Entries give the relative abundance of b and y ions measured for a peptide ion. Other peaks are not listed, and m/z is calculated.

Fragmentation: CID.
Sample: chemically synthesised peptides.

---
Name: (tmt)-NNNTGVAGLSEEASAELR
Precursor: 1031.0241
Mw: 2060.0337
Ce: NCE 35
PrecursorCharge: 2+
mz: [288.2030,344.2131,417.2456,458.2561,488.2827,572.2990,575.3148,646.3519,673.3467,730.3681,745.3783,775.3945,802.3997,829.4365,859.4212,900.4736,904.4371,957.4951,991.4691,1070.5792,1104.5531,1157.6112,1161.5746,1232.6117,1286.6538,1331.6802,1388.7015,1415.6964,1486.7335,1489.7493,1573.7655,1603.7922,1644.8026,1717.8351,1773.8452,1886.9293]
h: [8,11,7,20,5,36,17,64,30,58,2,59,16,92,3,77,15,40,79,58,17,14,80,100,33,11,62,30,15,20,7,12,6,11,41,17]
annotation: ["y(2)","b(1)","y(3)","b(2)","y(4)","b(3)","y(5)","y(6)","b(4)","b(5)","y(15)^2","y(7)","y(16)^2","b(6)","y(17)^2","b(7)","y(8)","b(8)","y(9)","b(9)","y(10)","b(10)","y(11)","y(12)","b(11)","y(13)","y(14)","b(12)","b(13)","y(15)","b(14)","y(16)","b(15)","y(17)","b(16)","b(17)"]

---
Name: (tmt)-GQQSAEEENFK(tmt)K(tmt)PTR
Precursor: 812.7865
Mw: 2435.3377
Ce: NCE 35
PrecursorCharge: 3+
mz: [287.1917,373.2194,415.2502,543.3088,617.9055,630.3409,674.9269,701.3780,730.4773,739.4482,830.4205,853.9411,868.4908,904.0093,947.5254,959.4631,1011.5546,1032.5701,1075.5840,1087.7352,1088.5057,1131.6202,1202.5487,1234.8036,1348.8466,1349.6171]
h: [4,21,12,17,17,12,88,17,46,100,50,17,12,12,46,46,21,54,12,8,50,83,8,4,8,8]
annotation: ["b(1)","y(3)","b(2)","b(3)","y(6)^2","b(4)","y(7)^2","b(5)","y(4)","y(8)^2","b(6)","b(11)^2","y(10)^2","y(11)^2","y(12)^2","b(7)","y(13)^2","b(12)^2","y(14)^2","y(5)","b(8)","b(14)^2","b(9)","y(6)","y(7)","b(10)"]

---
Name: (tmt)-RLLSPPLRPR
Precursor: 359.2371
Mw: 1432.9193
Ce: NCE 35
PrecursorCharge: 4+
mz: [136.5895,175.1190,193.6393,213.4747,245.8257,250.1813,271.1821,272.1717,274.8363,306.7234,312.5310,319.7085,350.2394,368.2348,386.2713,388.2589,398.7657,411.7509,420.6098,428.2728,447.2921,468.2929,499.3554,503.8342,524.8349,541.3569,638.4097]
h: [2,13,14,1,13,2,2,23,2,6,3,15,100,29,4,14,8,43,13,4,8,10,1,8,14,1,3]
annotation: ["y(2)^2","y(1)","b(1)^2","y(5)^3","y(6)^3","b(2)^2","y(4)^2","y(2)","y(7)^3","b(3)^2","y(8)^3","y(5)^2","b(4)^2","y(6)^2","b(1)","b(8)^3","b(5)^2","y(7)^2","b(9)^3","y(3)","b(6)^2","y(8)^2","b(2)","b(7)^2","y(9)^2","y(4)","y(5)"]

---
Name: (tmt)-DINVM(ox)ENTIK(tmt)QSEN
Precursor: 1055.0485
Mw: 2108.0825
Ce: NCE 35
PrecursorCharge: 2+
mz: [345.1971,458.2812,572.3242,671.3926,769.3901,816.9552,818.4280,826.4116,834.4518,880.9845,882.9536,924.5005,947.4705,989.0218,1061.5134,1162.5612,1275.6453,1291.6691,1438.7045,1651.8159,1764.8999]
h: [67,20,47,47,7,40,20,7,47,40,20,40,73,100,13,40,27,20,20,7,20]
annotation: ["b(1)","b(2)","b(3)","b(4)","y(11)^2","b(10)^2","b(5)","y(12)^2","y(5)","b(11)^2","y(13)^2","b(12)^2","b(6)","b(13)^2","b(7)","b(8)","b(9)","y(9)","y(10)","y(12)","y(13)"]

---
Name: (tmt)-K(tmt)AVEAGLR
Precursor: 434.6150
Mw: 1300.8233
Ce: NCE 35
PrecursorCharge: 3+
mz: [173.1159,175.1190,208.6344,273.1557,288.2030,294.2177,322.6899,329.7362,345.2245,358.2085,379.2704,416.2616,443.7917,479.3103,507.8210,545.3042,564.3631,587.4281,644.3726,658.4652,715.4097,886.5762,1014.6348]
h: [1,34,1,3,6,10,7,18,7,5,28,99,62,17,100,26,81,11,6,7,7,1,2]
annotation: ["y(3)^2","y(1)","y(4)^2","y(5)^2","y(2)","b(1)^2","y(6)^2","b(2)^2","y(3)","y(7)^2","b(3)^2","y(4)","b(4)^2","b(5)^2","b(6)^2","y(5)","b(7)^2","b(1)","y(6)","b(2)","y(7)","b(4)","b(6)"]

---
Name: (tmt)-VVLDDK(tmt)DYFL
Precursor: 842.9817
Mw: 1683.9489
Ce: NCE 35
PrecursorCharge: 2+
mz: [329.2386,428.3070,457.7629,541.3911,564.8551,622.3685,656.4180,703.9002,771.4450,777.4344,914.5185,1029.5454,1128.7029,1144.5724,1243.7299,1257.6565,1356.7249]
h: [13,13,1,9,6,100,43,44,38,68,37,34,1,12,2,13,19]
annotation: ["b(1)","b(2)","y(5)^2","b(3)","b(6)^2","b(7)^2","b(4)","b(8)^2","b(5)","b(9)^2","y(5)","y(6)","b(6)","y(7)","b(7)","y(8)","y(9)"]